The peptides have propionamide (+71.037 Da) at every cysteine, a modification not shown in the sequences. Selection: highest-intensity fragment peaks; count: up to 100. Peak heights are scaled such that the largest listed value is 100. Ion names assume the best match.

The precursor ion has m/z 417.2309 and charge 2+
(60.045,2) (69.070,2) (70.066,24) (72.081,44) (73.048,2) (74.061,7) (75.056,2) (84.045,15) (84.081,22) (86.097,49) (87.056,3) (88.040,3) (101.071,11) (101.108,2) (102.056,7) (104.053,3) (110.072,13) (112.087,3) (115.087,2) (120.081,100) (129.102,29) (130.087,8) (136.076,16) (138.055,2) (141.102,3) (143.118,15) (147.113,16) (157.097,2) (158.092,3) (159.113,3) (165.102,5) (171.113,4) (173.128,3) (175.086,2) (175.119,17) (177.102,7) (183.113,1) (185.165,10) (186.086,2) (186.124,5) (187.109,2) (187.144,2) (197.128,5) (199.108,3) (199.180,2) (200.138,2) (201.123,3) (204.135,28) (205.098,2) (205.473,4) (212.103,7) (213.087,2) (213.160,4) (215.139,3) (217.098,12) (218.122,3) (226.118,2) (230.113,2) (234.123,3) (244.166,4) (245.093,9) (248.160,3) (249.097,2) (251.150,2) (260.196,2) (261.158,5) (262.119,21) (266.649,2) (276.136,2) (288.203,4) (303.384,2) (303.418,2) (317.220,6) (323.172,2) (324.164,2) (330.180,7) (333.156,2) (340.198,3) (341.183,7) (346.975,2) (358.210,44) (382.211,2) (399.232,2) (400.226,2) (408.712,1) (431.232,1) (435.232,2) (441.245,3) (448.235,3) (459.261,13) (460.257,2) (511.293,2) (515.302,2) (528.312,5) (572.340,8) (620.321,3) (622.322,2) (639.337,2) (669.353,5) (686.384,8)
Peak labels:
* 147.11 = y1 +K
* 261.16 = y2 +N
* 358.21 = y3 +P
* 459.26 = y4 +T
* 572.34 = y5 +I
* 686.38 = y6 +N
* 262.12 = b2 +FN
* 129.10 = y1-H2O
* 130.09 = y1-NH3
* 340.20 = y3-H2O
* 341.18 = y3-NH3
* 441.25 = y4-H2O
* 669.35 = y6-NH3
* 245.09 = b2-NH3
* 234.12 = a2
* 408.71 = precursor-NH3++
* 171.11 = int TP-CO
* 187.14 = int IT-CO
* 197.13 = int IT-H2O
* 199.11 = int TP
* 212.10 = int PN
* 215.14 = int IT
* 70.07 = imm. P
* 74.06 = imm. T
* 84.08 = imm. K-NH3
* 86.10 = imm. L/I
* 87.06 = imm. N
* 101.11 = imm. K
* 120.08 = imm. F
Hits:
#1 FNITPNK | almost certain
Mods: none
Chemical formula: C38H60N10O11
Calculated monoisotopic mass: 832.4443 Da
Precursor mass error: +3.5 ppm
Protein match: Nuclear receptor coactivator 7 (NCOA7, Q8NI08)
Species: Homo sapiens
Neutral mass: 832.447 Da

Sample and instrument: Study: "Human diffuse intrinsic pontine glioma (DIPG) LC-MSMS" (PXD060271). The sample under study is from Homo sapiens. Enzyme: trypsin. Which instrument and fragmentation? Q Exactive HF and HCD.